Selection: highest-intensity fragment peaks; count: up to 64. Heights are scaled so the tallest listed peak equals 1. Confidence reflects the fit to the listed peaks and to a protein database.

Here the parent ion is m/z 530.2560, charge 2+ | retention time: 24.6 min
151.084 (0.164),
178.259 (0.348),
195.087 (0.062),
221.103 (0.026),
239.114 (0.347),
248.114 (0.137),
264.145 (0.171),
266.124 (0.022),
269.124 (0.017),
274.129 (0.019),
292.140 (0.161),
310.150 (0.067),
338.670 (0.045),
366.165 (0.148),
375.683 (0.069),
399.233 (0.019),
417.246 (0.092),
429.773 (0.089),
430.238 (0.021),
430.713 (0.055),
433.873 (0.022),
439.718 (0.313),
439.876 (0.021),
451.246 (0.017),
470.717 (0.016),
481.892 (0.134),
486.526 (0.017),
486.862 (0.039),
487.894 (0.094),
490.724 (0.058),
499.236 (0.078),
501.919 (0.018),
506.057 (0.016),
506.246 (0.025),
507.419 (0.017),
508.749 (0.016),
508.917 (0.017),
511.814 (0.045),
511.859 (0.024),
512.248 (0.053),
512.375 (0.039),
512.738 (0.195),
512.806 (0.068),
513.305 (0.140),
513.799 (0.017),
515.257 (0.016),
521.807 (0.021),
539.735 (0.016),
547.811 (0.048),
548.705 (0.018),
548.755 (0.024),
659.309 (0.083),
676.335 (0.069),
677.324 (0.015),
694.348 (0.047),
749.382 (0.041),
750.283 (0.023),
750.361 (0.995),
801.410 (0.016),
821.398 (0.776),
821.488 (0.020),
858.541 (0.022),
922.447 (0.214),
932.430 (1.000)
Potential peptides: {"HTAPMRPSY": "99%"}
PTMs: none | Elemental formula: C46H70N14O13S | Mass error: +0.7 ppm | Cleavages seen: 5 of 8 | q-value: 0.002 | Species: Homo sapiens | Observed mass: 1058.497 Da | Order not fixed by the main ion series: P4-R6, P7-S8
Labelled peaks:
  221.103 b_2-H2O
  239.114 b_2
  292.140 b_3-H2O
  310.150 b_3
  338.670 b_6-H2O^2+
  366.165 y_3
  375.683 y_6^2+
  430.713 b_8-H2O^2+
  439.718 b_8^2+
  676.335 b_6-H2O
  677.324 b_6-NH3
  694.348 b_6
  750.361 y_6
  821.398 y_7
  922.447 y_8

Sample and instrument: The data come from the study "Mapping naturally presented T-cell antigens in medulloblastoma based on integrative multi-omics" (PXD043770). The analysed material came from Homo sapiens. Sample preparation did not include digestion with a protease. The spectra come from Orbitrap Fusion Lumos, and fragmentation was by CID.